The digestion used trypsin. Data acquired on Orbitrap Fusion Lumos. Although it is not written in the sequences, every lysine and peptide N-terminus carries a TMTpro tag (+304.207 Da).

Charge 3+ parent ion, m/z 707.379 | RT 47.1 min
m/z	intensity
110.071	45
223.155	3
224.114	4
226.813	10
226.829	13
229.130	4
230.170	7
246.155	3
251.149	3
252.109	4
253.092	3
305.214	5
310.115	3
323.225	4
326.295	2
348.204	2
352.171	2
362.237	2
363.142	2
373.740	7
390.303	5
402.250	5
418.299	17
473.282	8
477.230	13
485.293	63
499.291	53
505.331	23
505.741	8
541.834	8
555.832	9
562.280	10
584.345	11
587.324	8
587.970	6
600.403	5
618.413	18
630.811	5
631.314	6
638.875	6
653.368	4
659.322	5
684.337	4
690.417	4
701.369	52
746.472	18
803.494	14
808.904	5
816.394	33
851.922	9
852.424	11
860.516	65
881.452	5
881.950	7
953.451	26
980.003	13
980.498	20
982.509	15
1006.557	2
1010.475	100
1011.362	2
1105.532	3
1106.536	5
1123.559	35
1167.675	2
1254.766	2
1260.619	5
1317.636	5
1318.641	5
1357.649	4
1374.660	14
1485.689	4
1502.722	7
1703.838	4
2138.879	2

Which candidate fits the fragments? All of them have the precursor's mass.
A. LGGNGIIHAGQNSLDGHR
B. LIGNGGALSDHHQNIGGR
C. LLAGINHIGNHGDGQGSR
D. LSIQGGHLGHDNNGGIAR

Candidate D: LSIQGGHLGHDNNGGIAR.

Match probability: 99%
Labelled peaks:
* 110.07 = immonium H
* 223.16 = HL-28 internal
* 229.13 = y2-17
* 246.16 = y2
* 251.15 = HL internal
* 252.11 = GGH internal
* 253.09 = HD internal
* 305.21 = intact tag
* 310.12 = GHD internal
* 390.30 = a1
* 418.30 = b1
* 473.28 = y5
* 477.23 = y9^2
* 499.29 = b7^2
* 505.33 = b2
* 505.74 = y10^2
* 555.83 = b8^2
* 562.28 = y11^2
* 584.35 = b9^2
* 587.32 = y6
* 600.40 = b3-18
* 618.41 = b3
* 630.81 = y12^2
* 631.31 = y12^2 M+1
* 659.32 = y13^2
* 684.34 = y7-17
* 701.37 = y7
* 746.47 = b4
* 803.49 = b5
* 816.39 = y8
* 851.92 = y17^2
* 852.42 = y17^2 M+1
* 860.52 = b6
* 881.45 = b15^2
* 881.95 = b15^2 M+1
* 953.45 = y9
* 1010.48 = y10
* 1106.54 = y11-17
* 1123.56 = y11
* 1167.68 = b9
* 1260.62 = y12
* 1317.64 = y13
* 1318.64 = y13 M+1
* 1374.66 = y14
* 1485.69 = y15-17
* 1502.72 = y15